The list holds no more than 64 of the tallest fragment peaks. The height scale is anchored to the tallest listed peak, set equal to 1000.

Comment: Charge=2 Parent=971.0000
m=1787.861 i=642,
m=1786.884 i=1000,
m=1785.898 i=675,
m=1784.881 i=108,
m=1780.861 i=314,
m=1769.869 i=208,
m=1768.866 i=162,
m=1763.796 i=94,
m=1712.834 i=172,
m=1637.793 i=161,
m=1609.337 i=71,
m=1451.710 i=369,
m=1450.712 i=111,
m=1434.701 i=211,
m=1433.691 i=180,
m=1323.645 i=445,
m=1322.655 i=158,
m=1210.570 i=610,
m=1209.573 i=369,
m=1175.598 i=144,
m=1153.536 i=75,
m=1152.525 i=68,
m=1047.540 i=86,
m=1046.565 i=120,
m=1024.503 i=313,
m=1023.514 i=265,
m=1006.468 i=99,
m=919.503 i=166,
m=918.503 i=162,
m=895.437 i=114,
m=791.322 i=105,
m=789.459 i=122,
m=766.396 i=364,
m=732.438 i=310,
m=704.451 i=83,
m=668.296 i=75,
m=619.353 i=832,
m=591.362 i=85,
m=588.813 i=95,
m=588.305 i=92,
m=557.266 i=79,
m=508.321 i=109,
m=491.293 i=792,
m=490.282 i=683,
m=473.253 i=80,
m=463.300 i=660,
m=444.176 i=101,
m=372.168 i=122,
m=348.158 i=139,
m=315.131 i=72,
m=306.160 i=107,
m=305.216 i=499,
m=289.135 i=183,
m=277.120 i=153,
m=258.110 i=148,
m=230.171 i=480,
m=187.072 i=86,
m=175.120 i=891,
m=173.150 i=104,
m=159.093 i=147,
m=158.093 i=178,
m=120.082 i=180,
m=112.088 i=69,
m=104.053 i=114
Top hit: (tmtpro)-WQIGEQEFEALMR (almost certain, 99%)
Modified residues: a TMTpro tag on the N-terminus | Chemical formula: C81[13C]7H134N20[15N]2O25S | Monoisotopic mass: 1939.9787 Da | Cleavages seen: 11 of 12 | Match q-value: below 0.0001 | Protein: Alpha-adducin (Add1, Q9QYC0) | Residues: 370-382 | Precursor neutral mass: 1939.985 Da | Order not shown by the fragments: A10-L11
What each peak is: 175.120 y1, 306.160 y2, 490.282 y4, 766.396 y6, 895.437 y7, 1152.525 y9, 1209.573 y10, 1450.712 y12, 491.293 b1, 619.353 b2, 732.438 b3, 789.459 b4, 918.503 b5, 1046.565 b6, 1175.598 b7, 1322.655 b8, 1451.710 b9, 158.093 y1-NH3, 289.135 y2-NH3, 473.253 y4-NH3, 1006.468 y8-NH3, 1433.691 b9-H2O, 1434.701 b9-NH3, 463.300 a1, 591.362 a2, 704.451 a3, 187.072 GE internal, 258.110 EQ internal, 277.120 EF internal, 315.131 GEQ internal, 348.158 FEA internal, 444.176 GEQE internal, 104.053 immonium M, 112.088 immonium R-NH3, 120.082 immonium F, 159.093 immonium W, 305.216 whole tag, 919.503 b5 13C, 1153.536 y9 13C

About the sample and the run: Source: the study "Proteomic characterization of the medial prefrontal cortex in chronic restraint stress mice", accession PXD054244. The sample under study is from Mus musculus. Recorded for this sample: material: medial prefrontal cortex. Digest: trypsin. Tandem mass spectra were obtained on Orbitrap Fusion Lumos.